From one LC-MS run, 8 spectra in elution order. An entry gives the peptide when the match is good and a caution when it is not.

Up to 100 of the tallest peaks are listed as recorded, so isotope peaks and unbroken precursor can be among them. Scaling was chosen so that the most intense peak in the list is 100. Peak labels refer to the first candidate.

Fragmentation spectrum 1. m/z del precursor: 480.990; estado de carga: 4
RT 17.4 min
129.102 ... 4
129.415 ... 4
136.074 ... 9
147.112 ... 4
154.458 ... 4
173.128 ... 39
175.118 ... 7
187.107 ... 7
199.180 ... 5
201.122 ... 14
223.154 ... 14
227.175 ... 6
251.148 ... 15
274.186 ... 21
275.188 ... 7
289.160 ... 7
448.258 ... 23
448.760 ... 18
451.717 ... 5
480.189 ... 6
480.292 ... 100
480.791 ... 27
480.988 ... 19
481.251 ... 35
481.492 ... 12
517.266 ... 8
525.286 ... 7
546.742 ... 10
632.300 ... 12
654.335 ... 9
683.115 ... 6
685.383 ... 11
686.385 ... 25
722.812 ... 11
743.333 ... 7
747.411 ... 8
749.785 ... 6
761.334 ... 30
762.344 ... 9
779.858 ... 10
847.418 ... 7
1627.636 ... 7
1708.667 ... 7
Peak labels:
| m/z | ion |
|---|---|
| 175.118 | y1 |
| 289.160 | y2 |
| 525.286 | y4 |
| 654.335 | y5 |
| 546.742 | y9^2 |
| 722.812 | y13^2 |
| 251.148 | b2 |
| 451.717 | y7-18^2 |
| 223.154 | a2 |
| 480.988 | p^4 |
Suggested sequence: HLLITGGHGDEHEVHNR
Estimated confidence: 0.90
Modifications: none
Share of listed intensity explained: 17%

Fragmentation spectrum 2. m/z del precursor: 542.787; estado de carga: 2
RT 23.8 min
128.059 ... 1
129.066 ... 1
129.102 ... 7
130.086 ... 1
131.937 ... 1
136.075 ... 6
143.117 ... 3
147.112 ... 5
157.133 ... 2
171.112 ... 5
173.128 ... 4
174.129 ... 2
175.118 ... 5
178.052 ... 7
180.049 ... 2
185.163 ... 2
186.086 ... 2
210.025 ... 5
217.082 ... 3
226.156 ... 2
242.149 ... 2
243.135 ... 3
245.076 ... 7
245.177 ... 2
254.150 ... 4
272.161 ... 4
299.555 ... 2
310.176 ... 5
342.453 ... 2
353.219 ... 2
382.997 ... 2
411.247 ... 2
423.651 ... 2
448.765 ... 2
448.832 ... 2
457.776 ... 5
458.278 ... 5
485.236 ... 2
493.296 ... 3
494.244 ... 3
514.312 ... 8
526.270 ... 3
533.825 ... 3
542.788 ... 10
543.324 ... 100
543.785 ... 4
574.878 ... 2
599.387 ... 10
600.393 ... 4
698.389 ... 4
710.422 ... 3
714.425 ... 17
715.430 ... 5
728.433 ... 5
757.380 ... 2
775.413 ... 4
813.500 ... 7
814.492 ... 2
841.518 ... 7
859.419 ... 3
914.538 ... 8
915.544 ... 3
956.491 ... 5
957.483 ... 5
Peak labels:
| m/z | ion |
|---|---|
| 147.112 | y1 |
| 310.176 | y2 |
| 859.419 | y7 |
| 956.491 | y8 |
| 226.156 | b2 |
| 775.413 | b7 |
| 129.102 | y1-18 |
| 130.086 | y1-17 |
| 757.380 | b7-18 |
| 542.788 | p^2 |
| 136.075 | imm(Y) |
Suggested sequence: KPASIYDYK
Estimated confidence: 0.45
Close rivals: something unlisted [0.55]

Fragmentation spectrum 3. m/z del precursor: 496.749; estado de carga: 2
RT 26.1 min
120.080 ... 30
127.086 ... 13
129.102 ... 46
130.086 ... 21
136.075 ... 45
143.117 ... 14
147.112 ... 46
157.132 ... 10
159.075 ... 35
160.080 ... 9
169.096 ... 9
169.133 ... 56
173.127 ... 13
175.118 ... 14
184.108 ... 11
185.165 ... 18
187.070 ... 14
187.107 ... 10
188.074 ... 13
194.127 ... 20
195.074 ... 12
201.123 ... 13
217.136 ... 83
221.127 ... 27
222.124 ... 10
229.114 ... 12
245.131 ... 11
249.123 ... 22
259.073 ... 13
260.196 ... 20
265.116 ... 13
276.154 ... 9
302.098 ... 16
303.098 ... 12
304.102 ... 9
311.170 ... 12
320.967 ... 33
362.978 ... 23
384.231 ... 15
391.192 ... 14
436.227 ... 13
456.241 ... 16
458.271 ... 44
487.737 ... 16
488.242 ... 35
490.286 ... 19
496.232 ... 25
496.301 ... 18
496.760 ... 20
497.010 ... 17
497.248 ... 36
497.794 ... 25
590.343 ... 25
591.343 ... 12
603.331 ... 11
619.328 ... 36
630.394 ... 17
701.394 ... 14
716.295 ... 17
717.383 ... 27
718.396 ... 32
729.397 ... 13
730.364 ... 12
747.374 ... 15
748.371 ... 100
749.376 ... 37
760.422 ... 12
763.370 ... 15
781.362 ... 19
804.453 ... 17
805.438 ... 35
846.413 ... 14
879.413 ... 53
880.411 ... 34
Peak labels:
| m/z | ion |
|---|---|
| 147.112 | y1 |
| 276.154 | y2 |
| 490.286 | y4 |
| 619.328 | y5 |
| 748.371 | y6 |
| 879.413 | y7 |
| 245.131 | b2 |
| 129.102 | y1-18 |
| 130.086 | y1-17 |
| 730.364 | y6-18 |
| 217.136 | a2 |
| 488.242 | p-17^2 |
| 749.376 | y6 isotope |
| 880.411 | y7 isotope |
Suggested sequence: LMEETIEK
Estimated confidence: 0.95
Modifications: none
Share of listed intensity explained: 32%

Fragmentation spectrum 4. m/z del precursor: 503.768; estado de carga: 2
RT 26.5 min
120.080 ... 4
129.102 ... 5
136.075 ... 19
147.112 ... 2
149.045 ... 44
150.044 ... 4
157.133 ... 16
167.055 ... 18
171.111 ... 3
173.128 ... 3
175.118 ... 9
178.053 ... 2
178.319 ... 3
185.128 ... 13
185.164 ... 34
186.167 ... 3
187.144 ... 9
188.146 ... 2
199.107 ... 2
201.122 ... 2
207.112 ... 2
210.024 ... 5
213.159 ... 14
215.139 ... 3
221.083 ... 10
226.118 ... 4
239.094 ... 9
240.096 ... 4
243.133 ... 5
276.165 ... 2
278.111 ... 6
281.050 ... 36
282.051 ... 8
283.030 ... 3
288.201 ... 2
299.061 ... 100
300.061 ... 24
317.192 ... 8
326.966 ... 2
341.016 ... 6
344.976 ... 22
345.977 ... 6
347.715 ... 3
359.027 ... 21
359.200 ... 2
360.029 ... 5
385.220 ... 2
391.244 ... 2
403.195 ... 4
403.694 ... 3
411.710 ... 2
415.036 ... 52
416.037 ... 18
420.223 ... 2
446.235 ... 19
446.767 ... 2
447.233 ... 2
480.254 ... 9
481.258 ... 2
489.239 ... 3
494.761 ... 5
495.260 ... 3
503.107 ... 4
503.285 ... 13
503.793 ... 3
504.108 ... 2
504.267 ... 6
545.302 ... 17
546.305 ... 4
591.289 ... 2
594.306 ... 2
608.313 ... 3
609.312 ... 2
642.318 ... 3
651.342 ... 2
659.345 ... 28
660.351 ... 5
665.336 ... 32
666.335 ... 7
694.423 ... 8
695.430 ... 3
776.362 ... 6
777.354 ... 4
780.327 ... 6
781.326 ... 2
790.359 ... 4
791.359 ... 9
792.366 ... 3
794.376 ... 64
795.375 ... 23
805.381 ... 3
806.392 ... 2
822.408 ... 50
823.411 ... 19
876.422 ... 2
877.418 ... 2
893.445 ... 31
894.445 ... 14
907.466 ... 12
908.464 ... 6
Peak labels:
| m/z | ion |
|---|---|
| 175.118 | y1 |
| 276.165 | y2 |
| 480.254 | y4 |
| 608.313 | y5 |
| 665.336 | y6 |
| 794.376 | y7 |
| 907.466 | y8 |
| 213.159 | b2 |
| 591.289 | y5-17 |
| 776.362 | y7-18 |
| 777.354 | y7-17 |
| 185.164 | a2 |
| 494.761 | p-18^2 |
| 120.080 | imm(F) |
| 186.167 | a2 isotope |
| 481.258 | y4 isotope |
| 495.260 | p-18^2 isotope |
| 609.312 | y5 isotope |
| 666.335 | y6 isotope |
| 795.375 | y7 isotope |
| 908.464 | y8 isotope |
Suggested sequence: VLEGQGFTR
Estimated confidence: 0.98
Modifications: none
Share of listed intensity explained: 23%

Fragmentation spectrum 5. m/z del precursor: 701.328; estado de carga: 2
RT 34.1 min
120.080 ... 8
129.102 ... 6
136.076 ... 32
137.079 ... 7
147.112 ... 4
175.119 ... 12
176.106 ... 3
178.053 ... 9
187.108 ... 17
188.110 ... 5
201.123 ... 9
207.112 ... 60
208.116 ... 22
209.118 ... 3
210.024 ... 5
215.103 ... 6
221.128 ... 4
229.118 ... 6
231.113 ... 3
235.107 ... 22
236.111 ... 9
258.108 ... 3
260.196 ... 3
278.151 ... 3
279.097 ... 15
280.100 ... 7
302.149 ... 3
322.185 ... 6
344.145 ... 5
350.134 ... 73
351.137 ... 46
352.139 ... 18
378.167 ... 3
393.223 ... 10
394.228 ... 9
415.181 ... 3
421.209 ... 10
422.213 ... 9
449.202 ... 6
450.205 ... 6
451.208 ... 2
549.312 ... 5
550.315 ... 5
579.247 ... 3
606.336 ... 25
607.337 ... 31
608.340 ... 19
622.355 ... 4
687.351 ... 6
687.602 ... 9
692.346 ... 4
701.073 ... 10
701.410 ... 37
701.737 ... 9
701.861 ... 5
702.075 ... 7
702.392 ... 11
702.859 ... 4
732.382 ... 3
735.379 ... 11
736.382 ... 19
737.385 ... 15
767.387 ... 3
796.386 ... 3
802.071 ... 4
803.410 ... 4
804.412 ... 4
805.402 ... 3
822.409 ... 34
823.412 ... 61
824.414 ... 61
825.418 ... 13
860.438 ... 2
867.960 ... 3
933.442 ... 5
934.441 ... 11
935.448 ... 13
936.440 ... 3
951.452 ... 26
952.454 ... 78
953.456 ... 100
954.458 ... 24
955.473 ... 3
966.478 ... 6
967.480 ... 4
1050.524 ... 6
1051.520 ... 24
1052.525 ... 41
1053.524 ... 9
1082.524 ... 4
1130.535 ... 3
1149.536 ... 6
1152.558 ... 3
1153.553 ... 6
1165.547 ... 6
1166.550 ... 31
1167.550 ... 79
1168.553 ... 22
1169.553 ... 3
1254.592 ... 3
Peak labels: no assignments
Suggested sequence: unassigned
A peptide near this m/z would explain some peaks: AYDVESEGGVAFR (2+), giving y1 175.119, b2 235.107, y2 322.185, b3 350.134, y3 393.223, b4 449.202, y5 549.312, y6 606.336, y7 735.379, y8 822.409, y9 951.452, y10 1050.524, y11 1165.547

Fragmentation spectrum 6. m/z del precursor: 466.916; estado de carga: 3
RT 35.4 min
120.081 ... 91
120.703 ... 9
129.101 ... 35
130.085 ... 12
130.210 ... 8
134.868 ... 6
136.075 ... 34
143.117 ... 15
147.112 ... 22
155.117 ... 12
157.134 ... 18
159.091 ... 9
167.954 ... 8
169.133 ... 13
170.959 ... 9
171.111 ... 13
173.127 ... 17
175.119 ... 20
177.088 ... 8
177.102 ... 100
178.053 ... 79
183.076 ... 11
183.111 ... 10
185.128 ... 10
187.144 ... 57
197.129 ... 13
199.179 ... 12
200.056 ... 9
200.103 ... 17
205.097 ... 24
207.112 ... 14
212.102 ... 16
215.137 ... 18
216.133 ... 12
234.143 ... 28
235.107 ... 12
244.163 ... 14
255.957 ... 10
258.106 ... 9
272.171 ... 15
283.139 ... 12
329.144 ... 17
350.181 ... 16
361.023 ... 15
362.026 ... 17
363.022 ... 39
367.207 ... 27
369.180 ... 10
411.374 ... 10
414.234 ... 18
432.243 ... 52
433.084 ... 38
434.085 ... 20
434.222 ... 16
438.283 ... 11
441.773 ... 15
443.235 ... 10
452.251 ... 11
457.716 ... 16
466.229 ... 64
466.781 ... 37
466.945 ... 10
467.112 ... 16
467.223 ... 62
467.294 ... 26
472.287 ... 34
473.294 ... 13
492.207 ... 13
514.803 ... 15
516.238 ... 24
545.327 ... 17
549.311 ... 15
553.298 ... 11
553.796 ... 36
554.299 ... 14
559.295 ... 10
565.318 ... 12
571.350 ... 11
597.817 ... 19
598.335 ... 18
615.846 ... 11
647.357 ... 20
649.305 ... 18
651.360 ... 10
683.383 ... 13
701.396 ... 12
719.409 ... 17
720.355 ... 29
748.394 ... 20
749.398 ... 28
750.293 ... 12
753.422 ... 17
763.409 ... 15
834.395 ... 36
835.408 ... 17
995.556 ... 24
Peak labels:
| m/z | ion |
|---|---|
| 147.112 | y1 |
| 234.143 | y2 |
| 432.243 | y4 |
| 545.327 | y5 |
| 753.422 | y7 |
| 995.556 | y9 |
| 205.097 | b2 |
| 129.101 | y1-18 |
| 130.085 | y1-17 |
| 216.133 | y2-18 |
| 414.234 | y4-18 |
| 553.298 | y10-18^2 |
| 553.796 | y10-17^2 |
| 177.102 | a2 |
| 329.144 | int(AQE) |
| 120.081 | imm(F) |
| 554.299 | y10-17^2 isotope |
Suggested sequence: GFAQEIAHIPTSK
Estimated confidence: 0.95
Modifications: none
Share of listed intensity explained: 27%

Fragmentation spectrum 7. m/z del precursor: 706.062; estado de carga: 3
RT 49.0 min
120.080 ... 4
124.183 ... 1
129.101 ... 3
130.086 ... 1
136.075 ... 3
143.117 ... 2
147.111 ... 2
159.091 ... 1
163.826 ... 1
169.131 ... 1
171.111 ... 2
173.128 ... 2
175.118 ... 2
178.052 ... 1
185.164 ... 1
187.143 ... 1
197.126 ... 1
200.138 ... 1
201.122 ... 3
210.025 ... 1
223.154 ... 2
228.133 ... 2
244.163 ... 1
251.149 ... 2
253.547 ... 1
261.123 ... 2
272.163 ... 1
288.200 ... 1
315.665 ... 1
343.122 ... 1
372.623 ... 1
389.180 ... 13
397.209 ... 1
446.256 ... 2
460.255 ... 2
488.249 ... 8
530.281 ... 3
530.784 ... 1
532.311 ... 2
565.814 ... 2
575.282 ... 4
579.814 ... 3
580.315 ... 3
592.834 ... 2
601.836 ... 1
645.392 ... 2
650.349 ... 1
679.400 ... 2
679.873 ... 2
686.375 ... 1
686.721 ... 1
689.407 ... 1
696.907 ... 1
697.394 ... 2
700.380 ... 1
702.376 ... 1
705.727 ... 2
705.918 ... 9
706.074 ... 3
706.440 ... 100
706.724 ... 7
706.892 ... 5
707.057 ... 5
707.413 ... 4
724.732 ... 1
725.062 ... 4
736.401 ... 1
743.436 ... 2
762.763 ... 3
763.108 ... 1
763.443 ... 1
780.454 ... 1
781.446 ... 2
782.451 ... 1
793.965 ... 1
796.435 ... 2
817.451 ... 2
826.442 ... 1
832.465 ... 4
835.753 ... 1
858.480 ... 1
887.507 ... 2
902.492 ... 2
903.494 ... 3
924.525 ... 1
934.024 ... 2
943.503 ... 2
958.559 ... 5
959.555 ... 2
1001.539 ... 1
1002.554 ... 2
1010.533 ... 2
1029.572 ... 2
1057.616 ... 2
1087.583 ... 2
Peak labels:
| m/z | ion |
|---|---|
| 147.111 | y1 |
| 532.311 | y5 |
| 645.392 | y6 |
| 887.507 | y8 |
| 958.559 | y9 |
| 1057.616 | y10 |
| 251.149 | b2 |
| 530.281 | b9^2 |
| 579.814 | b10^2 |
| 736.401 | b13^2 |
| 129.101 | y1-18 |
| 130.086 | y1-17 |
| 924.525 | y17-18^2 |
| 223.154 | a2 |
| 700.380 | p-17^3 |
| 530.784 | b9^2 isotope |
| 580.315 | b10^2 isotope |
| 959.555 | y9 isotope |
Suggested sequence: HLIHSDKDLVAELLSIANK
Estimated confidence: 0.90
Modifications: none
Share of listed intensity explained: 12%

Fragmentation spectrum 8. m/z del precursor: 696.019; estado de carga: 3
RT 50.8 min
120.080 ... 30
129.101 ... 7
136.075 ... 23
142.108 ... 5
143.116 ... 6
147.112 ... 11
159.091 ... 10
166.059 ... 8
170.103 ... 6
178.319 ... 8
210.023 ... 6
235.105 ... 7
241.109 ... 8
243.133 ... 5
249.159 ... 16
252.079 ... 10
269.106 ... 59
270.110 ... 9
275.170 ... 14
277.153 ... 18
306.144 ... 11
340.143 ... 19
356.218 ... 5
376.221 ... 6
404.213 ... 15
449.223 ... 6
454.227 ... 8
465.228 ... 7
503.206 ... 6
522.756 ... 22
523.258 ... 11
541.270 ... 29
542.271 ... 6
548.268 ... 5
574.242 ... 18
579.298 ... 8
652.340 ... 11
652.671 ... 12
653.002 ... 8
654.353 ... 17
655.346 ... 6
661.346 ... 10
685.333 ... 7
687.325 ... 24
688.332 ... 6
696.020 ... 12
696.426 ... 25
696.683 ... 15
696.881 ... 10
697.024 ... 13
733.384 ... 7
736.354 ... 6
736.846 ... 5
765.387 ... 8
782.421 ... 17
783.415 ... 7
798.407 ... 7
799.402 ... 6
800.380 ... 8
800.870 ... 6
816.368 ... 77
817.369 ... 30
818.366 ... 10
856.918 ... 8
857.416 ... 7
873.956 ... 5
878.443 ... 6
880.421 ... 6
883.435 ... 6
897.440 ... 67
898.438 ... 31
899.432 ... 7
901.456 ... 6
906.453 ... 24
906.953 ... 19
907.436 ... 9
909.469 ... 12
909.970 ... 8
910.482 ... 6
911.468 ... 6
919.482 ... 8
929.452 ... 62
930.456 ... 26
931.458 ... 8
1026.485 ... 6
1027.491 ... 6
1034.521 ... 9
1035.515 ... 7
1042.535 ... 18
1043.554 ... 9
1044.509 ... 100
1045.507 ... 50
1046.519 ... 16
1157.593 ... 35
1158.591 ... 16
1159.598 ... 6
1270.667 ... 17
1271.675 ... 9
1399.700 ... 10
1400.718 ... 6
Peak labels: no assignments
Suggested sequence: unknown

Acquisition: Proteins were proteolysed with trypsin. Mass spectrometer: LTQ Orbitrap Elite. Fragmentation method: HCD.